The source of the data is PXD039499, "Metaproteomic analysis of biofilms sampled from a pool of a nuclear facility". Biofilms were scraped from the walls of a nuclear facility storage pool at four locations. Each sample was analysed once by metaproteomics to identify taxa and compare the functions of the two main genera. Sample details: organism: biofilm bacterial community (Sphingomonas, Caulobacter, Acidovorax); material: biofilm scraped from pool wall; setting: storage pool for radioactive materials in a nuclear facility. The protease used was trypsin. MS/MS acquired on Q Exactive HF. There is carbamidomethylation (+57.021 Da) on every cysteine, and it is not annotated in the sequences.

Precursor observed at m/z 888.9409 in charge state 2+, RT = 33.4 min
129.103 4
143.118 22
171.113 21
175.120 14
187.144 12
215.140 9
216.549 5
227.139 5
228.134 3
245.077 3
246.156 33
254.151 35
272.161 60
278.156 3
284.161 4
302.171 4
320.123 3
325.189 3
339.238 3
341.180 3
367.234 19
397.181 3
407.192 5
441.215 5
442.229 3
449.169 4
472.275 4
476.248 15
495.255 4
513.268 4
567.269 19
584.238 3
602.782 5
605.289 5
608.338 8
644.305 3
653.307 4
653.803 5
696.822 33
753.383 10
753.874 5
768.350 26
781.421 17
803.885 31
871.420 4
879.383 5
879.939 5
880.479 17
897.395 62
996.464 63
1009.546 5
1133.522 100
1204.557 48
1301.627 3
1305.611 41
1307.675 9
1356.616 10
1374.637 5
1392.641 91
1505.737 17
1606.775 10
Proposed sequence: GITISTAHVEYETEAR, high
Modified residues: none | Formula: C76H121N21O28 | Theoretical neutral mass: 1775.8690 Da | Explained intensity: 89% | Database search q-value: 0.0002 | Order not shown by the fragments: G1-I2, T13-E14
Peak assignments: a2 143.12, b2 171.11, y1 175.12, IT-CO internal 187.14, IT internal 215.14, y2 246.16, b3-H2O 254.15, b3 272.16, TIS-H2O internal 284.16, TIS internal 302.17, b4-H2O 367.23, STAH internal 397.18, b5 472.28, y4 476.25, y9++ 567.27, y10++ 602.78, y5 605.29, y11-H2O++ 644.31, y11++ 653.31, y11++ M+1 653.80, y12++ 696.82, y6 768.35, b8 781.42, y14++ 803.89, y7-H2O 879.38, precursor-H2O++ 879.94, b9 880.48, y7 897.40, y8 996.46, b10 1009.55, y9 1133.52, y10 1204.56, b12 1301.63, y11 1305.61, y12-H2O 1374.64, y12 1392.64, y13 1505.74, y14 1606.78